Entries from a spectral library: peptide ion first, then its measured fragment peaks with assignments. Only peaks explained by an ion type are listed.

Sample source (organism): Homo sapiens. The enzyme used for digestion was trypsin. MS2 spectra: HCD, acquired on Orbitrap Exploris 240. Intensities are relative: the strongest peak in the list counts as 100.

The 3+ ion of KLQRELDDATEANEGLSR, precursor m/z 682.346
102.055 17 immonium E
175.119 27 y1
231.097 9 internal TE
262.149 14 y2
432.256 67 y4
442.249 23 b7++
491.251 12 b8-NH3++
499.765 50 b8++
535.285 26 b9++
561.296 33 y5
576.800 18 b10-H2O++
585.807 13 b10++
586.306 16 b10++ 13C
641.321 10 b11-H2O++
650.333 31 b11++
675.341 70 y6
685.848 9 b12++
729.352 13 y7-NH3
746.377 100 y7
857.401 12 y8-H2O
858.390 10 y8-NH3
875.418 56 y8
883.494 12 b7
976.473 29 y9
998.522 20 b8
1047.496 18 y10
1069.553 21 b9
Confidence in the match: very high, 99%